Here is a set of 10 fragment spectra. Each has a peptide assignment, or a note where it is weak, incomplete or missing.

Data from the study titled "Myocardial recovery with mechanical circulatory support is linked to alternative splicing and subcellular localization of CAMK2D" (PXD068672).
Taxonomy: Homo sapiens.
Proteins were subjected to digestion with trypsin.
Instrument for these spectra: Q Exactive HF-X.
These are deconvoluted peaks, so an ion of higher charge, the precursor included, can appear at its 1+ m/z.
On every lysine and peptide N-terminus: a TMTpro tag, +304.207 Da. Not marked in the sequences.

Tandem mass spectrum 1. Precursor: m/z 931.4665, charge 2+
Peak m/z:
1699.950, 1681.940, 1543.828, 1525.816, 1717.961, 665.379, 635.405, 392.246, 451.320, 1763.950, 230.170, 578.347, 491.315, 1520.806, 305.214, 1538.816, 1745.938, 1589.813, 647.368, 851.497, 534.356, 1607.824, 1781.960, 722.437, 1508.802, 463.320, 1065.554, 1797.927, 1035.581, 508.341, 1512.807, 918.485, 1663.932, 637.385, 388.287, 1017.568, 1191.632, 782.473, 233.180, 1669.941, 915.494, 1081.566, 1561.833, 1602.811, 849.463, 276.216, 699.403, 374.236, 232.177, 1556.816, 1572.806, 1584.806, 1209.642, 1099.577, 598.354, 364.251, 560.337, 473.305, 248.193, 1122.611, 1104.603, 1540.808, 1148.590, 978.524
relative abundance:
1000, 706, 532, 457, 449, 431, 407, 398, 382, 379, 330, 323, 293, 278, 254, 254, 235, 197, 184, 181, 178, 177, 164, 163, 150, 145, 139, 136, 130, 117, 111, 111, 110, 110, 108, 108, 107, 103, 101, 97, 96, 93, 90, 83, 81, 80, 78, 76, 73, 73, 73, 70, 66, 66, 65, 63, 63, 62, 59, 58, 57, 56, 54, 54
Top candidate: SVSSPSS(ph)FTM(ox)K (confidence 0.98)
Explained peaks: intact tag 305.214 | a1 364.251 | b1 392.246 | y1 451.320 | a2 463.320 | b2-H2O 473.305 | b2 491.315 | y2-CH4SO 534.356 | b3-H2O 560.337 | b3 578.347 | y2 598.354 | y3-CH4SO 635.405 | a4 637.385 | b4-H2O 647.368 | b4 665.379 | y3 699.403 | y4-CH4SO 782.473 | b6 849.463 | y5-H3PO4 915.494 | b7-H3PO4 918.485 | b8-H3PO4 1065.554 | y7-H3PO4 1099.577

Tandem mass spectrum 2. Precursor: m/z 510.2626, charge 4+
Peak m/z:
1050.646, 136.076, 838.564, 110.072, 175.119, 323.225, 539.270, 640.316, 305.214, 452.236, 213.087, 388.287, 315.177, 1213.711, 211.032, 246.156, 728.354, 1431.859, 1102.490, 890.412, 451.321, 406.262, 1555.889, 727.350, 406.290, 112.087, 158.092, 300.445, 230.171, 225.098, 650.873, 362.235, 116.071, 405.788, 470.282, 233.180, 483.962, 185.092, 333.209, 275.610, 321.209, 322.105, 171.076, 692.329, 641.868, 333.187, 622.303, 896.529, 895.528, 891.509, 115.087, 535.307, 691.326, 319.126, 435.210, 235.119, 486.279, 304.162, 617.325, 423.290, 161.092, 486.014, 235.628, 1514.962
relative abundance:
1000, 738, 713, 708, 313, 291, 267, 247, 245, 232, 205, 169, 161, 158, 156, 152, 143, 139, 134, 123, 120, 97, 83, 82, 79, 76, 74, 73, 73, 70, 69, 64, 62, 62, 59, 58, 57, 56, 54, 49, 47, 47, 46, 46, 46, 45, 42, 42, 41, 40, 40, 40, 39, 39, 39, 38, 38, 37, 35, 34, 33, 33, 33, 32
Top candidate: TKPDYSTSHS(ph)AR (confidence 0.65); TKPDYSTS(ph)HSAR (confidence 0.35)
Explained peaks (top candidate): imm(H) 110.072 | imm(R-NH3) 112.087 | imm(Y) 136.076 | y1-NH3 158.092 | y1 175.119 | y5+++ 213.087 | internal SH 225.098 | y2 246.156 | y4++ 275.610 | intact tag 305.214 | y3-H3PO4 315.177 | y5++ 319.126 | b1 406.262 | y4-H3PO4 452.236 | y5-H3PO4 539.270 | y6-H3PO4 640.316 | b6-H2O++ 641.868 | b6++ 650.873 | y7-H3PO4 727.350 | b2 838.564 | y8-H3PO4 890.412 | b4 1050.646 | y10-H3PO4 1102.490 | b5 1213.711

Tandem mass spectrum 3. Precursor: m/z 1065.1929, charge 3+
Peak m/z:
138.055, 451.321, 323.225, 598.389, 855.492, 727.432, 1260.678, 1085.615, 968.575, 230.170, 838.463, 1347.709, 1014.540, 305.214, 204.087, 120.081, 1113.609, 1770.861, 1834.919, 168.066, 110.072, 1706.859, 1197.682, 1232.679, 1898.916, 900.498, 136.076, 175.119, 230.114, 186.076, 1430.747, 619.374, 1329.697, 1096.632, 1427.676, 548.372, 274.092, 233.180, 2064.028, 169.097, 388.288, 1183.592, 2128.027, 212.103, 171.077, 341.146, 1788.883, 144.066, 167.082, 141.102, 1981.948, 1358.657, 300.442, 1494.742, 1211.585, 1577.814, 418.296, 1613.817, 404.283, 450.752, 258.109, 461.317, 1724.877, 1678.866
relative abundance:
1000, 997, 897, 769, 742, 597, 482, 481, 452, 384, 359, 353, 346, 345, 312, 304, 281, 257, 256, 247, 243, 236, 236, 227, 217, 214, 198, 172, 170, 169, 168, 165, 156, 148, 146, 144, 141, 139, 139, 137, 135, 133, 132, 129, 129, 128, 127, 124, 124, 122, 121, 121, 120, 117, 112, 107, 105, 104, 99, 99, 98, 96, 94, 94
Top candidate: RAGGANS(ph)NVFSM(ox)FEQTQIQEFK (confidence 0.99)
Explained peaks: imm(F) 120.081 | internal QT-H2O 212.103 | internal QT 230.114 | internal EQ 258.109 | intact tag 305.214 | b7-H3PO4++ 450.752 | y1 451.321 | b1 461.317 | y2 598.389 | y3 727.432 | y4-NH3 838.463 | y4 855.492 | b7-H3PO4 900.498 | y5 968.575 | b8-H3PO4 1014.540 | y6 1096.632 | b9-H3PO4 1113.609 | a9 1183.592 | y7 1197.682 | b9 1211.585 | b10-H3PO4 1260.678 | b11-H3PO4 1347.709 | b10 1358.657 | b11-H2O 1427.676 | b12-H3PO4 1494.742 | b14-H3PO4 1770.861 | b15-H3PO4 1898.916 | b17-H3PO4 2128.027

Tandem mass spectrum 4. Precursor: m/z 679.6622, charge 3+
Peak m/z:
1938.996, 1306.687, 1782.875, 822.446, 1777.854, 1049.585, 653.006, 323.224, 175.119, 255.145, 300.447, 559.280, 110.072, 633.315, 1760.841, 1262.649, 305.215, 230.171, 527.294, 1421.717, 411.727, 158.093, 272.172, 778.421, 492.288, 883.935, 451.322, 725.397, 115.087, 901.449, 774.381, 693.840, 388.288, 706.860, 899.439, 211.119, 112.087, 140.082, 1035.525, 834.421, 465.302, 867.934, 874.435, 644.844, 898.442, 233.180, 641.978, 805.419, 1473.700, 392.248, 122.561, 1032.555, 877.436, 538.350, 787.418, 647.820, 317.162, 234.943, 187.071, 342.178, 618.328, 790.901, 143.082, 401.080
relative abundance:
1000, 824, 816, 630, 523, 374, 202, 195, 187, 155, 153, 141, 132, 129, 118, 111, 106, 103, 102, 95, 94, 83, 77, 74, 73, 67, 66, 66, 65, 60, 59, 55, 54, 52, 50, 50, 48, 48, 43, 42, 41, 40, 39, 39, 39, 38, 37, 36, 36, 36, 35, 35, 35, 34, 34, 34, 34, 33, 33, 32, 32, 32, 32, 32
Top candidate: SGS(ph)DAGEARPPTPASPR (confidence 0.98)
Explained peaks: imm(R-NH3) 112.087 | y1-NH3 158.093 | y1 175.119 | internal DA 187.071 | y2-NH3 255.145 | y2 272.172 | intact tag 305.215 | y3-NH3 342.178 | b1 392.248 | y8++ 411.727 | y5 527.294 | b9-H3PO4++ 559.280 | y12++ 618.328 | b4-H3PO4 633.315 | y13-H2O++ 644.844 | b12-H3PO4++ 706.860 | y7 725.397 | y16-H3PO4++ 774.381 | b14-H3PO4++ 790.901 | y8-NH3 805.419 | y8 822.446 | b15-H3PO4++ 834.421 | y10-NH3 1032.555 | y10 1049.585 | y13 1306.687 | y14 1421.717

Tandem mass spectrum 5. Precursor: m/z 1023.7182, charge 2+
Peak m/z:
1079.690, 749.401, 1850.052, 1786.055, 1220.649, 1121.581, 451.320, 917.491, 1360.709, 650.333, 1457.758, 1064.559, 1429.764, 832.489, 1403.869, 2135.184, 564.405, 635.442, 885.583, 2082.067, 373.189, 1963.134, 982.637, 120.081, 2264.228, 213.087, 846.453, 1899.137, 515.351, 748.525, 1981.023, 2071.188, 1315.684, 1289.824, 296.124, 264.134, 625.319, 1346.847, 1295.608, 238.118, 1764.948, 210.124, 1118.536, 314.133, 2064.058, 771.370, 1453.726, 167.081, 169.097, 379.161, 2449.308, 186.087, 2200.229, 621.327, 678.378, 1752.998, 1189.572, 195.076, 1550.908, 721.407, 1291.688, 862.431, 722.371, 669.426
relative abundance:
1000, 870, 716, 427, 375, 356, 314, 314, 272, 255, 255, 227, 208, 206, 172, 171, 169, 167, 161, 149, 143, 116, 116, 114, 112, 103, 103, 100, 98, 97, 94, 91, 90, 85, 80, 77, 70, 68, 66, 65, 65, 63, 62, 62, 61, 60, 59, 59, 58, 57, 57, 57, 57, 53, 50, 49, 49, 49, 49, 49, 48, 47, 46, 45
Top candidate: not identified

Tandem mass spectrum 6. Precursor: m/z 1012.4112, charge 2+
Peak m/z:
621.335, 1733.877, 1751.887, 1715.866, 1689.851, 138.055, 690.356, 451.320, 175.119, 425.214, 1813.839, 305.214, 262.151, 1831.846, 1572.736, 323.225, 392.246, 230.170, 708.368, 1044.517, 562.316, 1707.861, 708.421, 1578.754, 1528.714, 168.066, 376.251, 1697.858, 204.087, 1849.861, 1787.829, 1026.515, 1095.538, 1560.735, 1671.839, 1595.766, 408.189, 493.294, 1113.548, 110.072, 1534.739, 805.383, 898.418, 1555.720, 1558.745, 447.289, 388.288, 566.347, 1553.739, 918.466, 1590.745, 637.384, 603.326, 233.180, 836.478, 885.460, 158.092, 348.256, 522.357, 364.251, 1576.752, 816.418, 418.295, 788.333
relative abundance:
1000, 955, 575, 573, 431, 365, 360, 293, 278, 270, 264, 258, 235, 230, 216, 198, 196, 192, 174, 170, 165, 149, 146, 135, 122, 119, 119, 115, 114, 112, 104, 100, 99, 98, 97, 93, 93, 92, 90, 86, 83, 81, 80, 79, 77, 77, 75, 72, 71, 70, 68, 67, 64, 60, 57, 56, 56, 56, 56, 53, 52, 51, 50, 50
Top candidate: none found

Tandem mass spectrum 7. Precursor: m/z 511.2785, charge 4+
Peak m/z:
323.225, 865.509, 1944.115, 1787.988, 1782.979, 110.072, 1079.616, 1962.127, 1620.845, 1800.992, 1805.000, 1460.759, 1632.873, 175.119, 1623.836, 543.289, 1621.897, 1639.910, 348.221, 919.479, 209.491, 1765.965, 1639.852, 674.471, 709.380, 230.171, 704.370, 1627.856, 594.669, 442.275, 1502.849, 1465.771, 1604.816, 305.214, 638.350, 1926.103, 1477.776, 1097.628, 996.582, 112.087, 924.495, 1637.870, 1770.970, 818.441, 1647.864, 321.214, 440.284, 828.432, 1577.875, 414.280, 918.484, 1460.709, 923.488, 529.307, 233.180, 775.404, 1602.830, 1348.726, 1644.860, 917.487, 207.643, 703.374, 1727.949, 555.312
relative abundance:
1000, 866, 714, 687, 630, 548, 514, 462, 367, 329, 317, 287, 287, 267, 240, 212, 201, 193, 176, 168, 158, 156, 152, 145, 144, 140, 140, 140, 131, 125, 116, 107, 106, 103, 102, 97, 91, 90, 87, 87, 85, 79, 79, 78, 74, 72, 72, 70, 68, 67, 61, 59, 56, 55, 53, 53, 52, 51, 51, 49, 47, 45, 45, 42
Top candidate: unassigned

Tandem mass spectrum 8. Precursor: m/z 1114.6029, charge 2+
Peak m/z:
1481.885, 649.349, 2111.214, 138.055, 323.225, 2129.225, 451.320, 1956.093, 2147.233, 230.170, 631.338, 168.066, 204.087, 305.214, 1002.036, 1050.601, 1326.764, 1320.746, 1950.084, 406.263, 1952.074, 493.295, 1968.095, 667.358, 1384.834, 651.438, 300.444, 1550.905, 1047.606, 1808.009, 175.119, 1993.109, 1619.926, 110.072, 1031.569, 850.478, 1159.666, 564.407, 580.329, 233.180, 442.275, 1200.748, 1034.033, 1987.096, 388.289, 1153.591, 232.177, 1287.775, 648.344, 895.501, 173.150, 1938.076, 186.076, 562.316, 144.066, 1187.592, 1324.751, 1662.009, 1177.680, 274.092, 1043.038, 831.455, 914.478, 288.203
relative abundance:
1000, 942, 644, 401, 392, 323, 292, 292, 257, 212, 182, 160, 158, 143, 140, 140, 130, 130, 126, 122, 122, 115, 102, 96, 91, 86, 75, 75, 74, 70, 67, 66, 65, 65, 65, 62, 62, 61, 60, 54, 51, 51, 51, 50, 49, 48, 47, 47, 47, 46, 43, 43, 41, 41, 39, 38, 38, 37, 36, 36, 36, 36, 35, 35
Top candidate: unidentified

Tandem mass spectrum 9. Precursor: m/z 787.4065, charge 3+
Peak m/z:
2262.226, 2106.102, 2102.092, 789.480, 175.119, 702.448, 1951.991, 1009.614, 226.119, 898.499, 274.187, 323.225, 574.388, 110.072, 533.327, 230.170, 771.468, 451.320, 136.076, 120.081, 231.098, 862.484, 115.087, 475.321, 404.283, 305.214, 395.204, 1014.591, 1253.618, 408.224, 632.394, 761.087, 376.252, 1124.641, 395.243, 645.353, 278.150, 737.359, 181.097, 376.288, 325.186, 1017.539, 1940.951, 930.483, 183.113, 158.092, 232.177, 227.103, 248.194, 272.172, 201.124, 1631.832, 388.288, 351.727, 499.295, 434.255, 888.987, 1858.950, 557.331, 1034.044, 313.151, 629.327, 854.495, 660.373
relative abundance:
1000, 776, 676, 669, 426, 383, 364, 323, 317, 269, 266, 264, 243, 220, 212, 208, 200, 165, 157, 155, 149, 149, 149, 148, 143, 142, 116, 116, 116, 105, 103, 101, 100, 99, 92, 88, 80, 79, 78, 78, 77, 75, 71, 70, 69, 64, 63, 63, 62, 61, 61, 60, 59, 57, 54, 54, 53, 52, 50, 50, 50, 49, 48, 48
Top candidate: VEVTEFEDIKS(ph)GYR (confidence 0.90)
Explained peaks: imm(F) 120.081 | imm(Y) 136.076 | y1-NH3 158.092 | y1 175.119 | intact tag 305.214 | a1 376.288 | y3 395.204 | b1 404.283 | b2 533.327 | b3 632.394 | b5 862.484 | y6-H3PO4 1009.614 | y7-H3PO4 1124.641 | b8 1253.618 | y13-H3PO4 1858.950

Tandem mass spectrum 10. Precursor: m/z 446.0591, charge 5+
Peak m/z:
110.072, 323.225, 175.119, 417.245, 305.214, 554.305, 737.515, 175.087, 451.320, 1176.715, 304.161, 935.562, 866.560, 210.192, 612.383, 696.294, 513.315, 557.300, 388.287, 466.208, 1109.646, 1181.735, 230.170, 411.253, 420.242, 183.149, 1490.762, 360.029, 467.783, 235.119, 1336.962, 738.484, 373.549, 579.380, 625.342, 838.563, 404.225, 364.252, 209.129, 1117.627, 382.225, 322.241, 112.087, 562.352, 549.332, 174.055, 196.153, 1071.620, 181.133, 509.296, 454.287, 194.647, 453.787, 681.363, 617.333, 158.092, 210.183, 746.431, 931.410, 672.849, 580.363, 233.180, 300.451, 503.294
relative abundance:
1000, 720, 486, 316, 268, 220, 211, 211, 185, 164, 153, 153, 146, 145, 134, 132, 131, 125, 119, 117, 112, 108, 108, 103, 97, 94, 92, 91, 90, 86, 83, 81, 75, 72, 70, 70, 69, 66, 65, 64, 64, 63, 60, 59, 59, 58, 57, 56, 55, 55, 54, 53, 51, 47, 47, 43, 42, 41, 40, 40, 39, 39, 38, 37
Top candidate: no confident match